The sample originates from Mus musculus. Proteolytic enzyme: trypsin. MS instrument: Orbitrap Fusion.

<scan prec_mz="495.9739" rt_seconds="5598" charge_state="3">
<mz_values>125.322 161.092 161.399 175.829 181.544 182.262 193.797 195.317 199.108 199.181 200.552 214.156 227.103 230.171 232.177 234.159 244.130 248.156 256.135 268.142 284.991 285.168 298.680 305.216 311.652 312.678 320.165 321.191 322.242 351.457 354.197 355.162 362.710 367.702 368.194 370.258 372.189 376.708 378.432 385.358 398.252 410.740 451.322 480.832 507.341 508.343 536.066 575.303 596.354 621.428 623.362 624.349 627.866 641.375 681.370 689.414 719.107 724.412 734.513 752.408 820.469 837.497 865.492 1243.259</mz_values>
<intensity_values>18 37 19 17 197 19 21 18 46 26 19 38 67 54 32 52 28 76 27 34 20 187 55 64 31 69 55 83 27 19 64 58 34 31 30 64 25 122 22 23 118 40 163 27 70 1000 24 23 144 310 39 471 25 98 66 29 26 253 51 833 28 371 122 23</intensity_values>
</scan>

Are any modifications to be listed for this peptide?
Modified: yes (a TMTpro tag on K11).

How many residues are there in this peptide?
Number of residues: 11.

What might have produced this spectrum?
#1 AGRIPEQILGK[TMTpro]	0.99

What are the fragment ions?
int. PE-CO (199.108), int. PE (227.103), b5++ (248.156), b3-NH3 (268.142), b3 (285.168), intact tag (305.216), b6++ (312.678), int. PEQ (355.162), b7-H2O++ (367.702), b7-NH3++ (368.194), a4 (370.258), b7++ (376.708), b4 (398.252), y1 (451.322), y2 (508.343), a6 (596.354), y3 (621.428), b6 (624.349), a7 (724.412), y4 (734.513), b7 (752.408), a8 (837.497), b8 (865.492)

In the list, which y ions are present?
y1, y2, y3 and y4.